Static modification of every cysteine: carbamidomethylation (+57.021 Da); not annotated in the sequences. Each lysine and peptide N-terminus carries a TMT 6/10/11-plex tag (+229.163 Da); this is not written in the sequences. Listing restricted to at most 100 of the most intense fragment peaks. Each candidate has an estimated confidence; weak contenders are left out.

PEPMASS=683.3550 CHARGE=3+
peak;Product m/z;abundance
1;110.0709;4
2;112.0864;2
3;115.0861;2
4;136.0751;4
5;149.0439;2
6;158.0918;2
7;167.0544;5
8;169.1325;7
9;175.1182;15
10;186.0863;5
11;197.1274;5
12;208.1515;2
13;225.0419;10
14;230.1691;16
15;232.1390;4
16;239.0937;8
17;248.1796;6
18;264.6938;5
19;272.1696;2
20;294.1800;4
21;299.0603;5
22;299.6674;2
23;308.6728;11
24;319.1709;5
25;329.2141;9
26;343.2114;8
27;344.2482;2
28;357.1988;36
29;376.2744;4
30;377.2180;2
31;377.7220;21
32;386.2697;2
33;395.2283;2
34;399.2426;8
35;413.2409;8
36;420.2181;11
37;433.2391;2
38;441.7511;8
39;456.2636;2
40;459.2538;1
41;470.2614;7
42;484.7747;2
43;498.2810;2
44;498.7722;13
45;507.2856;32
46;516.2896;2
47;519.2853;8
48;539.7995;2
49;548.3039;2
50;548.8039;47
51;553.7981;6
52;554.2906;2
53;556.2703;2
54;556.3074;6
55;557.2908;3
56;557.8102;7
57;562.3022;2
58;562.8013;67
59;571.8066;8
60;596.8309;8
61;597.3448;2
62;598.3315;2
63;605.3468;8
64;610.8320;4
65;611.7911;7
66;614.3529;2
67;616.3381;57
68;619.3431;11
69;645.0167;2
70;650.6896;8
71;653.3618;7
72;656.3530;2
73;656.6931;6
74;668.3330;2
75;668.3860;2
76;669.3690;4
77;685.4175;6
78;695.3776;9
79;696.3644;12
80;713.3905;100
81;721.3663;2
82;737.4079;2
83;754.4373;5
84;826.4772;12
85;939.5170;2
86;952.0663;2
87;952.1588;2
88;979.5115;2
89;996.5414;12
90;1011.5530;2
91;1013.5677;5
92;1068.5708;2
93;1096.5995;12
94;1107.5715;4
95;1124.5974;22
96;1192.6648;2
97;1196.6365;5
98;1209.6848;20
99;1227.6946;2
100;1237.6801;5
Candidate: RGLES[Phospho]AGGGQLPPVTSGR - firm, 99%
Chemical formula: C80[13C]4H144N26[15N]O30P | Calculated monoisotopic mass: 2047.0415 Da | Backbone bonds with an ion: 13 of 17 | From protein: PF6 protein (CHLRE_10g434400v5, Q9ATK5) | Organism: Chlamydomonas reinhardtii | Measured neutral mass: 2047.043 Da
Peak labels: 175.1182 is y1, 232.1390 is y2, 319.1709 is y3, 420.2181 is y4, 519.2853 is y5, 616.3381 is y6, 308.6728 is y6++, 713.3905 is y7, 357.1988 is y7++, 826.4772 is y8, 1011.5530 is y10, 1068.5708 is y11, 1196.6365 is y13, 386.2697 is b1, 685.4175 is b4, 343.2114 is b4++, 611.7911 is b10++, 668.3330 is b11++, 158.0918 is y1-NH3, 598.3315 is y6-H2O, 299.6674 is y6-H2O++, 695.3776 is y7-H2O, 696.3644 is y7-NH3, 554.2906 is y12-H2O++, 668.3860 is b4-NH3, 754.4373 is b5-H3PO4, 377.7220 is b5-H3PO4++, 413.2409 is b6-H3PO4++, 441.7511 is b7-H3PO4++, 939.5170 is b8-H3PO4, 470.2614 is b8-H3PO4++, 996.5414 is b9-H3PO4, 498.7722 is b9-H3PO4++, 1124.5974 is b10-H3PO4, 562.8013 is b10-H3PO4++, 1237.6801 is b11-H3PO4, 619.3431 is b11-H3PO4++, 650.6896 is parent-H3PO4+++, 169.1325 is internal PV-CO, 186.0863 is internal GQ, 197.1274 is internal PV, 294.1800 is internal PPV, 395.2283 is internal PPVT, 112.0864 is Imm-R-NH3, 230.1691 is tag ion

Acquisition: The sample derives from Chlamydomonas reinhardtii. The sample: method: TMT 6-plex, Q Exactive Plus. Digestion of the proteins employed trypsin. Fragmentation by HCD.